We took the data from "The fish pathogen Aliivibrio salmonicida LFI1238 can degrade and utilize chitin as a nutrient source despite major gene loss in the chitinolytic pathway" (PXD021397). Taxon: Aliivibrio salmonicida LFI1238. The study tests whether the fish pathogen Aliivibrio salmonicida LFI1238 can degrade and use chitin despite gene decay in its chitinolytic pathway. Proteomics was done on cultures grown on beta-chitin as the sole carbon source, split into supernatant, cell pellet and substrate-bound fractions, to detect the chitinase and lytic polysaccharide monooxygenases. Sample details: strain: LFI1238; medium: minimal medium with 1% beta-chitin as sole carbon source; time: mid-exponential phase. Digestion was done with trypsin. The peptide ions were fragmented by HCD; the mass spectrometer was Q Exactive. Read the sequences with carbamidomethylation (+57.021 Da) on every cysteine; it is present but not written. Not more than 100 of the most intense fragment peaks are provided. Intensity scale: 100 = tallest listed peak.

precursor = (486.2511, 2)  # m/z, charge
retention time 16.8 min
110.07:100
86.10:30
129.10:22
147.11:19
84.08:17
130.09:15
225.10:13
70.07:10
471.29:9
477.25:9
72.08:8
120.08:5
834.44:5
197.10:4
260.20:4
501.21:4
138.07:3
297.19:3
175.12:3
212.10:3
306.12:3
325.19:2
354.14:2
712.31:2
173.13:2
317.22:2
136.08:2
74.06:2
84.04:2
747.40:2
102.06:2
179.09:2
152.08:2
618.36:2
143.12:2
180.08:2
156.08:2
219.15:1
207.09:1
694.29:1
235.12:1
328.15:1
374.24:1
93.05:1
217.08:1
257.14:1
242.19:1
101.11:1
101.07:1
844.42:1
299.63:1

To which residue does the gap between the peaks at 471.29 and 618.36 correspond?
Between the peaks lies a gap of 147.07, matching phenylalanine (F), for which the residue mass is 147.07.

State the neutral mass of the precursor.
970.488 Da [(m/z − 1.00728) × 2].

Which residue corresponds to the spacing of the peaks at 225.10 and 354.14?
Peak-to-peak difference 129.04; matches glutamate (E), residue mass 129.04.

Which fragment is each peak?
70.07 imm(P) | 84.04 imm(E-H2O) | 84.08 imm(K-NH3) | 86.10 imm(L/I) | 101.11 imm(K) | 102.06 imm(E) | 110.07 imm(H) | 120.08 imm(F) | 129.10 y_1-H2O | 130.09 y_1-NH3 | 147.11 y_1 | 197.10 a_2 | 207.09 b_2-H2O | 212.10 internal PGG | 217.08 internal SE | 225.10 b_2 | 242.19 y_2-H2O | 260.20 y_2 | 299.63 b_5 2+ | 317.22 y_3 | 325.19 internal PGGL | 328.15 b_6 2+ | 354.14 b_3 | 374.24 y_4 | 471.29 y_5 | 477.25 precursor-H2O 2+ | 501.21 b_4 | 618.36 y_6 | 694.29 b_7-H2O | 712.31 b_7 | 747.40 y_7 | 834.44 y_8

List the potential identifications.
1. HSEFPGGLK (99%)

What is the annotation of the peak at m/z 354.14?
For m/z 354.14, the assignment is b_3: the first 3 residues (HSE), charge 1+.

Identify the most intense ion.
Assignment for m/z 110.07: imm(H), i.e. the immonium ion of histidine.

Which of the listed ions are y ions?
y1, y2, y3, y4, y5, y6, y7 and y8.

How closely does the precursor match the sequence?
The error is +0.4 ppm, given a calculated m/z of 486.2509.